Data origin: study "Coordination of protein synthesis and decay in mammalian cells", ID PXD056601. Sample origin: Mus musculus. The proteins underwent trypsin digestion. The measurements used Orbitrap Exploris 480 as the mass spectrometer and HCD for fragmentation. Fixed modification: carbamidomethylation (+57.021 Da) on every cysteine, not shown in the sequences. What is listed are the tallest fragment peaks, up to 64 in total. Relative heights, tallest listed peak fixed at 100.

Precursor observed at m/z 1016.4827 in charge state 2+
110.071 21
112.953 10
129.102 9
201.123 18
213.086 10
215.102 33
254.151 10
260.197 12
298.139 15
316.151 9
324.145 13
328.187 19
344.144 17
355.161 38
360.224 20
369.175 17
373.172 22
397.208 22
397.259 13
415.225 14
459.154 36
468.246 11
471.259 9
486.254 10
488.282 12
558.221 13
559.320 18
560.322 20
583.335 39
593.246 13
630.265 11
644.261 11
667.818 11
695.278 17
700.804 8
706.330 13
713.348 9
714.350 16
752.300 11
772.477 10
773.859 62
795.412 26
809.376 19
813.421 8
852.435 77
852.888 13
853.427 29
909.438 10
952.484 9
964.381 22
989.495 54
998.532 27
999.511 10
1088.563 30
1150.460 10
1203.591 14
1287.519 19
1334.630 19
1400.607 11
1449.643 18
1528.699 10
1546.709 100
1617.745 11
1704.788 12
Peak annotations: y2 260.20, y3 397.26, y4 583.34, y6 795.41, y7 852.44, y8 989.50, y9 1088.56, y10 1203.59, y13 1546.71, y13++ 773.86, y14 1617.75, y14++ 809.38, y15 1704.79, y15++ 852.89, y16++ 909.44, b2 215.10, b3 328.19, b5 486.25, b14 1449.64, y1-H2O 129.10, y13-H2O 1528.70, b4-H2O 397.21, b5-H2O 468.25, int. IS 201.12, int. PD 213.09, int. DIS-H2O 298.14, int. DIS 316.15, int. WH 324.15, int. PDMD 459.15, int. PDMDV 558.22, int. PDMDVH 695.28, immonium H 110.07
Call: VDISAPDMDVHGPDWHLK (prob. 99%)
Modified residues: none | Theoretical neutral mass: 2030.9520 Da | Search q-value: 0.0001 | Order not fixed by the main ion series: V1-D2, P6-M8, P13-D14, L17-K18